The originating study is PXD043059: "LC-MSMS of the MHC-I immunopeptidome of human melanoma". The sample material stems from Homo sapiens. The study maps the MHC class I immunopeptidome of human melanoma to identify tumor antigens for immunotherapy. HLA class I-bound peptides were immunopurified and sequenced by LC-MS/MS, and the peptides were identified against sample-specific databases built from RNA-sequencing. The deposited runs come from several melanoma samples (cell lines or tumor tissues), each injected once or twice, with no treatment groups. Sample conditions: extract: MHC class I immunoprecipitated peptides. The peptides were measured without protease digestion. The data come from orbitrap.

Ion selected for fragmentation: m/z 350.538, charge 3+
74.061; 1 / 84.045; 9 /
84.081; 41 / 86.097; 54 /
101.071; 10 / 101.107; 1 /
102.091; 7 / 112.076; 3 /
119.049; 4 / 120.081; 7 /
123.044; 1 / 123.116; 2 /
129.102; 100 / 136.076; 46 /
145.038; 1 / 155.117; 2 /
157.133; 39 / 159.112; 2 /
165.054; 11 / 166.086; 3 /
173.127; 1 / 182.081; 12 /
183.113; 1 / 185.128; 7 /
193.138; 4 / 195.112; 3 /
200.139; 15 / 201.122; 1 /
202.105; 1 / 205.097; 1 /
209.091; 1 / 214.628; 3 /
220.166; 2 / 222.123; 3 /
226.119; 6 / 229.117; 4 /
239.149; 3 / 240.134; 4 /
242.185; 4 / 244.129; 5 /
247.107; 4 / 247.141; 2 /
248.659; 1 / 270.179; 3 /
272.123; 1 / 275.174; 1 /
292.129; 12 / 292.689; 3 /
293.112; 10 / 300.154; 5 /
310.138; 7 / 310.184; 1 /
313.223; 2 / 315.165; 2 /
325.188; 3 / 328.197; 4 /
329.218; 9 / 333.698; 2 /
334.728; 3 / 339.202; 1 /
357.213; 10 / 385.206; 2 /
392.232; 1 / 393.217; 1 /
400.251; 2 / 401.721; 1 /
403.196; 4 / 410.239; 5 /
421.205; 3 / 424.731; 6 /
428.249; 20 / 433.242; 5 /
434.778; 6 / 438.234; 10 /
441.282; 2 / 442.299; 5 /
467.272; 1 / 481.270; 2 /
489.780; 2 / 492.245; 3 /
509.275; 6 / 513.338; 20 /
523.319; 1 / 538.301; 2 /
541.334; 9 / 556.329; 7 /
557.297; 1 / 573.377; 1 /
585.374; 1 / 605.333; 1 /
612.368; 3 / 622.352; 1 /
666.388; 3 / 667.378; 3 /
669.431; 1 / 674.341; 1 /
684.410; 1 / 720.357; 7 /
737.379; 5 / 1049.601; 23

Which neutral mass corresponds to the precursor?
1048.592 Da, found by subtracting 1.00728 from the m/z and multiplying the difference by 3.

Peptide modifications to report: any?
No.

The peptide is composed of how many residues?
Residue count: 9.

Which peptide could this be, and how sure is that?
ALKDLAKQY - confident

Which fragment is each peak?
immonium Q-NH3 = 84.045; immonium K-NH3 = 84.081; immonium L/I = 86.097; immonium Q = 101.071; immonium K = 101.107; immonium Y = 136.076; a2 = 157.133; y1 = 182.081; b2 = 185.128; b4^2 = 214.628; y2-H2O = 292.129; y2-NH3 = 293.112; int DLA = 300.154; y2 = 310.138; b3 = 313.223; int AKQ = 328.197; int LKD = 357.213; a4 = 400.251; b4-H2O = 410.239; y3-NH3 = 421.205; y7-NH3^2 = 424.731; b4 = 428.249; y7^2 = 433.242; y3 = 438.234; int LAKQ = 441.282; y8-NH3^2 = 481.270; y8^2 = 489.780; y4-NH3 = 492.245; y4 = 509.275; a5 = 513.338; b5-H2O = 523.319; b5 = 541.334; y5-NH3 = 605.333; b6 = 612.368; y5 = 622.352; y6-NH3 = 720.357; y6 = 737.379; prec = 1049.601

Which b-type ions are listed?
b2, b3, b4, b5 and b6.